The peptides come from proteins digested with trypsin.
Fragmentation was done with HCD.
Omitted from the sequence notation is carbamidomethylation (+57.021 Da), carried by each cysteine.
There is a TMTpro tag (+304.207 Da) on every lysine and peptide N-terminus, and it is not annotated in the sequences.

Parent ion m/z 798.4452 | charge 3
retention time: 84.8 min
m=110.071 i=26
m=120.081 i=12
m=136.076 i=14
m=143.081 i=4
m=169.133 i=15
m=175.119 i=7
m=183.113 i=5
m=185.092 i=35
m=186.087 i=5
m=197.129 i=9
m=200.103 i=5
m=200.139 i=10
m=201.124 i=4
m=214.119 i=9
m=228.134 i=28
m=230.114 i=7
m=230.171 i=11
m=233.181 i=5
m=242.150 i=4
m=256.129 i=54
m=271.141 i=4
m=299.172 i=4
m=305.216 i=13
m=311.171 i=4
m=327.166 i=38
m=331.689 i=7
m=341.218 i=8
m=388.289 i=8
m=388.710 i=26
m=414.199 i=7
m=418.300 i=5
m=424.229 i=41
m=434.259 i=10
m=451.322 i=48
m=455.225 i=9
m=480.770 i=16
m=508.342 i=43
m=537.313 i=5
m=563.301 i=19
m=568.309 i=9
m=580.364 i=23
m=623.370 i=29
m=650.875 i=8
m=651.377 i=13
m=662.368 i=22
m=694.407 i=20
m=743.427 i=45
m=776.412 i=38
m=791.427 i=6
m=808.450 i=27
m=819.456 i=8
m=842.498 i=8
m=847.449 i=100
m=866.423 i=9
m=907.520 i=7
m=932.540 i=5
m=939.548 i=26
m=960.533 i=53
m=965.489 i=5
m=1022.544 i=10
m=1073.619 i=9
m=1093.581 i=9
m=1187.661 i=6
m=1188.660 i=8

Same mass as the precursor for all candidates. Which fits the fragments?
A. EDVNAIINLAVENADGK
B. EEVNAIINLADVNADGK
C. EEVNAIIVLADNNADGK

Answer: B
How many b and y ions match? 6 for A, 16 for B and 12 for C.

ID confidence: firm
Peaks accounted for: {"186.087": "int. NA", "200.139": "int. IN-CO", "214.119": "int. VN", "228.134": "int. IN", "299.172": "int. NAI", "305.216": "whole tag", "341.218": "int. IIN", "414.199": "int. EVNA", "434.259": "b1", "451.322": "y1", "508.342": "y2", "563.301": "b2", "623.370": "y3", "662.368": "b3", "694.407": "y4", "776.412": "b4", "791.427": "y5-NH3", "808.450": "y5", "819.456": "a5", "847.449": "b5", "907.520": "y6", "932.540": "a6", "960.533": "b6", "1022.544": "y7", "1073.619": "b7", "1093.581": "y8", "1187.661": "b8", "1188.660": "y9-H2O"}